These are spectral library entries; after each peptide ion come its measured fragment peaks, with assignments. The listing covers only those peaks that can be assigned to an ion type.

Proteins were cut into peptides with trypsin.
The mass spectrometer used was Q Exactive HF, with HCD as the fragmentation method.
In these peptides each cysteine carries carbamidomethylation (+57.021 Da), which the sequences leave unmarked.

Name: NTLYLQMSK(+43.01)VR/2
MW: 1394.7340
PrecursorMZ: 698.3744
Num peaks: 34
101.072 5 Q immonium
136.076 35 Y immonium
175.119 34 y1
187.145 7 internal TL-CO
188.103 46 a2
198.088 47 b2-H2O
199.072 6 b2-NH3
215.139 7 internal TL
216.098 100 b2
242.150 8 internal LQ
249.160 27 internal LY-CO
274.188 15 y2
277.155 20 internal LY
301.188 23 a3
311.172 51 b3-H2O
312.157 8 b3-NH3
329.183 66 b3
405.215 6 internal YLQ
445.288 11 y3
474.234 7 b4-H2O
492.246 14 b4
515.295 6 y4-NH3
532.321 32 y4
646.336 8 y5-NH3
663.362 50 y5
773.411 5 y6-H2O
774.395 19 y6-NH3
791.421 66 y6
887.481 12 y7-NH3
904.505 75 y7
1050.542 16 y8-NH3
1067.568 69 y8
1163.626 6 y9-NH3
1180.652 16 y9
Match confidence: high

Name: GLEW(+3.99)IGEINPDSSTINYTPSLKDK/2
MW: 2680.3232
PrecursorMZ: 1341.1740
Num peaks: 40
185.094 6 internal PS
243.135 7 internal LE
262.139 10 y2
280.167 6 internal PSL-H2O
298.176 6 internal PSL
300.156 44 b3
302.114 36 internal EW(+3.99)-H2O
320.124 30 internal EW(+3.99)
357.177 9 internal EIN
390.235 14 y3
413.244 10 internal IGEI
414.200 5 internal GEIN
415.198 5 internal LEW(+3.99)-H2O
426.272 9 internal PSLK
433.210 8 internal LEW(+3.99)
472.221 13 b4-H2O
490.231 34 b4
503.322 6 y4
541.299 10 internal PSLKD
575.323 12 a5
585.303 8 b5-H2O
603.317 24 b5
660.337 10 b6
669.398 6 y6-H2O
687.407 100 y6
771.361 12 b7-H2O
788.452 29 y7
884.452 6 b8-H2O
902.465 15 b8
951.517 12 y8
1065.564 30 y9
1178.646 7 y10
1332.661 6 p-NH3++
1453.764 15 y13
1665.840 44 y15
1762.862 9 y16-NH3
1779.876 24 y16
1892.976 6 y17
1893.978 8 y17 isotope
2079.051 10 y19
Match confidence: high